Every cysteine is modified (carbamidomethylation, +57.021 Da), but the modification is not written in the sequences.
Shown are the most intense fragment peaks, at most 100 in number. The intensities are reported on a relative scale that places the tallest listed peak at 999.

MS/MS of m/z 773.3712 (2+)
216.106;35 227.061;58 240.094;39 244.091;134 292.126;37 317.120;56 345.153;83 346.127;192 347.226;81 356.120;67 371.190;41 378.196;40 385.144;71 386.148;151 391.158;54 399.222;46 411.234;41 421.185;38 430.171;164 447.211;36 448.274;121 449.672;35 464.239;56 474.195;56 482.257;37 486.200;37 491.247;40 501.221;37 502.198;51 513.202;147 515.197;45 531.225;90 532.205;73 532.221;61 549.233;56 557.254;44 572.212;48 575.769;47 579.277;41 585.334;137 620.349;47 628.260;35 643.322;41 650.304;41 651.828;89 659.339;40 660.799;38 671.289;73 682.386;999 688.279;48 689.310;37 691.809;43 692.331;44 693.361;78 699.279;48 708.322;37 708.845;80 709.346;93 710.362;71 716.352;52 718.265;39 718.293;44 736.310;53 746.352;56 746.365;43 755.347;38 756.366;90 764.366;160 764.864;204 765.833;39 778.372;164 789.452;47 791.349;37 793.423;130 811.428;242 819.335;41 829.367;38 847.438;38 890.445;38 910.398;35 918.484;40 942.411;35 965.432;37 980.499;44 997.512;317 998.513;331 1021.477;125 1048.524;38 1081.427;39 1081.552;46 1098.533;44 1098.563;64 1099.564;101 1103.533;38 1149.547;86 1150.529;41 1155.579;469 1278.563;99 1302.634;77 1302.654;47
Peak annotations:
| m/z | ion |
|---|---|
| 347.226 | y3+ +SIK |
| 448.274 | y4+ +T |
| 585.334 | y5+ +H |
| 682.386 | y6+ +P |
| 811.428 | y7+ +E |
| 997.512 | y8+ +W |
| 1098.563 | y9+ +T |
| 1155.579 | y10+ +G |
| 1302.654 | y11+ +F |
| 651.828 | y11++ |
| 708.845 | y12++ +N |
| 244.091 | b2+ +EN |
| 391.158 | b3+ +F |
| 549.233 | b5+ +GT |
| 793.423 | y7-H2O+ |
| 980.499 | y8-NH3+ |
| 1081.552 | y9-NH3+ |
| 643.322 | y11-NH3++ |
| 430.171 | b4-H2O+ |
| 531.225 | b5-H2O+ |
| 532.205 | b5-NH3+ |
| 718.293 | b6-NH3+ |
| 1081.427 | b9-NH3+ |
| 691.809 | b12-NH3++ |
| 764.366 | precursor-H2O++ |
| 764.864 | precursor-NH3++ |
| 345.153 | int(GTW) |
| 474.195 | int(GTWE) |
| 709.346 | y12++ isotope |
| 998.513 | y8+ isotope |
Possible peptides:
- ENFGTWEPHTSIK [near certain, 99%]
Modifications: none; Formula: C70H100N18O22; Monoisotopic mass: 1544.7260 Da; Error: +1.2 ppm; Share of listed intensity explained: 54%; Stretches of unproven order: S11-K13

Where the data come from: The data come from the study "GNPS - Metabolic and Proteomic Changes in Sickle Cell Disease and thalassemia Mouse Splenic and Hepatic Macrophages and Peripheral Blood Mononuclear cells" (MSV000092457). Sample source (organism): Mus musculus. Sample details: material: spleen macrophages; health: beta-thalassemia; genotype: Hbbth3/+ (heterozygous beta1/beta2 globin deletion). The protease here was trypsin. What were the spectra measured on? timsTOF Pro 2.